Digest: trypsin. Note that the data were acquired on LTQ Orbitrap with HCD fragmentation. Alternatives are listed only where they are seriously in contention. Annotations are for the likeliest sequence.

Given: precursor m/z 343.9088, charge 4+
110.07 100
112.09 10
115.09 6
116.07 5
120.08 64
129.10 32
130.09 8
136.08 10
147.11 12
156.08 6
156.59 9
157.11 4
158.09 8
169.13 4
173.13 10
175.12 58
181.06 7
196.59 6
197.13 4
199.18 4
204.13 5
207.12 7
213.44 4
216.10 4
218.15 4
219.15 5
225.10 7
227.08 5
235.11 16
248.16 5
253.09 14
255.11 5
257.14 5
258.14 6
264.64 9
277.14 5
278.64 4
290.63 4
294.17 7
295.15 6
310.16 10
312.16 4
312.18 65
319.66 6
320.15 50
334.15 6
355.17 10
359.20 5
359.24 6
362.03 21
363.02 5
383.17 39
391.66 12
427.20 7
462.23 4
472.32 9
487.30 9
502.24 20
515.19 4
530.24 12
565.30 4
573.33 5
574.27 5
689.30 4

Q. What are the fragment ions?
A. {"y1": 175.12, "y2": 312.18, "y2 2+": 156.59, "y3": 427.20, "y4": 574.27, "y5": 689.30, "y1-H2O": 157.11, "y1-NH3": 158.09, "y2-H2O": 294.17, "y2-NH3": 295.15, "y4-H2O 2+": 278.64, "b3-NH3": 383.17, "b4-NH3": 530.24, "b5-NH3 2+": 334.15, "b6-NH3 2+": 391.66, "a2": 216.10, "int. HD-CO": 225.10, "int. HD": 253.09, "int. HDFD": 515.19, "immonium H": 110.07, "immonium R-NH3": 112.09, "immonium F": 120.08}

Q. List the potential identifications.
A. {"QDRFHDFDHR": "99%"}

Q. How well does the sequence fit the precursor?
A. Compared with the calculated m/z (343.9090), the error amounts to -0.5 ppm.

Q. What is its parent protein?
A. Scaffold attachment factor B1 (Safb, D3YXK2), residues 765 to 774.